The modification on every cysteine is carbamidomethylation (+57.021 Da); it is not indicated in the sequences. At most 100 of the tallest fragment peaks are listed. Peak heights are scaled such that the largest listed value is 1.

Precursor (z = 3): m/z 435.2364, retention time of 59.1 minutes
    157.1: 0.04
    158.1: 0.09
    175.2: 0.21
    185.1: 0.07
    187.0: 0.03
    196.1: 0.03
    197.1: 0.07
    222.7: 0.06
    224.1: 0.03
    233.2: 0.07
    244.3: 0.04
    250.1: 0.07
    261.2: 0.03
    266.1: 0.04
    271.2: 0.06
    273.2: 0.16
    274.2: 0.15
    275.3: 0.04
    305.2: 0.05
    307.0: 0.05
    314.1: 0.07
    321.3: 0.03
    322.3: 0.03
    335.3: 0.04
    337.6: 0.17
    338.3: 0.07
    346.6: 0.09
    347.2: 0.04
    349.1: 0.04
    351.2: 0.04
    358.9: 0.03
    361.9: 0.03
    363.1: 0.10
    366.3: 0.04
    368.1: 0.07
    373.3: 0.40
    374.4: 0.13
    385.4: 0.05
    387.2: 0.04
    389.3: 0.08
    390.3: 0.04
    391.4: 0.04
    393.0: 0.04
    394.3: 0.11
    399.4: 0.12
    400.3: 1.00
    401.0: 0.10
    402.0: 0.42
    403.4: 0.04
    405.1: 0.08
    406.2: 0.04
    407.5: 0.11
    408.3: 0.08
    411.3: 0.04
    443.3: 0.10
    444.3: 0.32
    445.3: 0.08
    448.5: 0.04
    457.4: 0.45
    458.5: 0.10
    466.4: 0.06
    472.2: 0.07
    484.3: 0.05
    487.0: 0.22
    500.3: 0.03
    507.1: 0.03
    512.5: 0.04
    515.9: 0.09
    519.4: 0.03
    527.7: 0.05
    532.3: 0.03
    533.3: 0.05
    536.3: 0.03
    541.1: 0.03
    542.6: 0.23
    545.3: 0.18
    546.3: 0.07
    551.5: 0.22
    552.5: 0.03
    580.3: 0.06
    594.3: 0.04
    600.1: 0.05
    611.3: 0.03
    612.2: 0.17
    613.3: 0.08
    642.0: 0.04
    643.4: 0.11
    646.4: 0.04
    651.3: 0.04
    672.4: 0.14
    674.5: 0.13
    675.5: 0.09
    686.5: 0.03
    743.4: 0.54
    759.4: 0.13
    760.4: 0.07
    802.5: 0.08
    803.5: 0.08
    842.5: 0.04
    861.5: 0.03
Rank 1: SPQ[Deamidated]GLGAFTAVVR (0.95)
Monoisotopic mass: 1302.6932 Da
Mass error: -4.5 ppm
Matched intensity: 34%
Bonds covered: 9 of 12
Peak annotations: 457.4 -> b10-H2O^2 | 373.3 -> y3 | 444.3 -> y4 | 551.5 -> y11-H2O^2 | 175.2 -> y1 | 545.3 -> y5 | 612.2 -> b7 | 273.2 -> y5^2 | 274.2 -> y2 | 374.4 -> y3+i | 759.4 -> b8 | 515.9 -> b11^2 | 346.6 -> y6^2 | 158.1 -> y1-NH3 | 445.3 -> y4+i | 802.5 -> y8-H2O | 613.3 -> b7+i | 760.4 -> b8+i | 314.1 -> b3 | 546.3 -> y5+i | 185.1 -> b2 | 484.3 -> b5

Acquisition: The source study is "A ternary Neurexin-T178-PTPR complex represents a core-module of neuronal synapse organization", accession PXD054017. Species listed for the study: Mus musculus and Rattus norvegicus. Sample conditions: material: brain membrane fraction; treatment: affinity purification with anti-PTPRS; method: Orbitrap Elite, CID top10. The peptides come from proteins digested with trypsin. Ion dissociation was performed by CID. Fragment tolerance: 0.5 m/z.